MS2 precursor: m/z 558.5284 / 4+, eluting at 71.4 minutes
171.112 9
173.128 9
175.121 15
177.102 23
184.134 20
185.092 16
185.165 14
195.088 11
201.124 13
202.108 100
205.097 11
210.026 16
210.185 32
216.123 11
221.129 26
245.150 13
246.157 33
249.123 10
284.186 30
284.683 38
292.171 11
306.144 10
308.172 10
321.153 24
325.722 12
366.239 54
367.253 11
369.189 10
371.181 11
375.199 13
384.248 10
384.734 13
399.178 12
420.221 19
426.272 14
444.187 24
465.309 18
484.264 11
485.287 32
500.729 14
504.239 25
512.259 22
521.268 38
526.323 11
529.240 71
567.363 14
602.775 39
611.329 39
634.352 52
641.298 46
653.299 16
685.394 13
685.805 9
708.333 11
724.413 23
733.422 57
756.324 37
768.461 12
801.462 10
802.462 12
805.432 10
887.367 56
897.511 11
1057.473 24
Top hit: GFGHIVLTTTFGIMDHEEAR - confident, 99%
Calculated mass: 2230.0841 Da
Precursor mass error: +0.2 ppm
Intensity explained: 42%
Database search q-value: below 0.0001
Observed mass: 2230.084 Da
Residues whose order the peaks leave open: G1-F2, G3-H4
Fragment matches:
y1	175.12
y2	246.16
y3	375.20
y4	504.24
y5	641.30
y5++	321.15
y6	756.32
y7	887.37
y7++	444.19
y8++	500.73
y9	1057.47
y9++	529.24
y10++	602.78
y11++	653.30
b2	205.10
b4	399.18
b5	512.26
b6	611.33
b7	724.41
a2	177.10
a4	371.18
a5	484.26
int TFG	306.14
int GHI	308.17

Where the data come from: This one is from Ectocarpus siliculosus. The study surveys histone post-translational modifications in the brown alga Ectocarpus by mass spectrometry of gel-purified histones. It combines this census with ChIP-seq and RNA-seq of sporophyte and gametophyte generations to relate histone marks to generation-biased gene expression. The deposited runs are identification runs. Experimental condition: strain: Ec32; material: histones from isolated nuclei; extract: acid-extracted histones, SDS-PAGE gel band, protease digest. Digestion was done with trypsin. Mass spectrometer Q Exactive HF-X, fragmentation HCD.